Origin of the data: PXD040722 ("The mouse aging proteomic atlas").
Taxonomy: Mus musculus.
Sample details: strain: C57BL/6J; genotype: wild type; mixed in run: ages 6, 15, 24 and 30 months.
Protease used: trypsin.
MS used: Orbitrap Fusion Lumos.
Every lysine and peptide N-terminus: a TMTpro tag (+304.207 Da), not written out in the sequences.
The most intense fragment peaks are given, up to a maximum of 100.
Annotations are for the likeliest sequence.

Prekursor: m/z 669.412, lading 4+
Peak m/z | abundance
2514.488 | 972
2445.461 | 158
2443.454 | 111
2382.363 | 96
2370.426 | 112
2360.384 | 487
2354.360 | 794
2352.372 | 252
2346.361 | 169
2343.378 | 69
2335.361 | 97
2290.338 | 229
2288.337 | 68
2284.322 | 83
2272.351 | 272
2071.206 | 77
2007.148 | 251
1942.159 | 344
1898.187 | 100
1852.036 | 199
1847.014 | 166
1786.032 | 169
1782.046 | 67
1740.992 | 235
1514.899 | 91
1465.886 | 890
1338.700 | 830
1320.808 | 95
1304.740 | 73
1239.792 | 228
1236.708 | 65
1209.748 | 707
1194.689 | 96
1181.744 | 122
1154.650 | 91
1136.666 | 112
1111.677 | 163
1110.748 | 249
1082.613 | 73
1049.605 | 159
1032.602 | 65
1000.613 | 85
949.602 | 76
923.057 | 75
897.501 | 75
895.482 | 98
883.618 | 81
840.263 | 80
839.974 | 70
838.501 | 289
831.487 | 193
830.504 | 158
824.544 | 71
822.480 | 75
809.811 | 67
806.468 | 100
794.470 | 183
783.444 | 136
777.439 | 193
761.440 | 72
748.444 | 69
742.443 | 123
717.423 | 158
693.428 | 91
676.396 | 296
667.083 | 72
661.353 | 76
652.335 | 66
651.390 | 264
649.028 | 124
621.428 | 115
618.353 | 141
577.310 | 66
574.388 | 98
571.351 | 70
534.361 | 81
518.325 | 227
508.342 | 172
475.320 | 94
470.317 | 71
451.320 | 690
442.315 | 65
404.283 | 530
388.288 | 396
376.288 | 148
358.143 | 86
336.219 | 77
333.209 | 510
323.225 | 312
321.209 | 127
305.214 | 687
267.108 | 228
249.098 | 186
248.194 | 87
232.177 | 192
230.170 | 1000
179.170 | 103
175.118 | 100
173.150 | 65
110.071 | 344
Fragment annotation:
- 305.21: whole tag
- 376.29: a1
- 404.28: b1
- 442.32: y2 2+
- 451.32: y1
- 518.33: b2
- 667.08: y10 3+
- 676.40: b4
- 777.44: b5
- 839.97: b11 2+
- 883.62: y2
- 949.60: y9 2+
- 1110.75: y5
- 1181.74: a6
- 1209.75: b6
- 1239.79: y6
- 1465.89: y8
- 1898.19: y9
ID: VNSATKPEEGGLKK - almost certain
Theoretical neutral mass: 2673.6171 Da; Intensity explained: 27%; Bonds covered: 10 of 13; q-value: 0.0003; Protein's organism: Mus musculus; Stretches of unproven order: S3-A4, P7-E8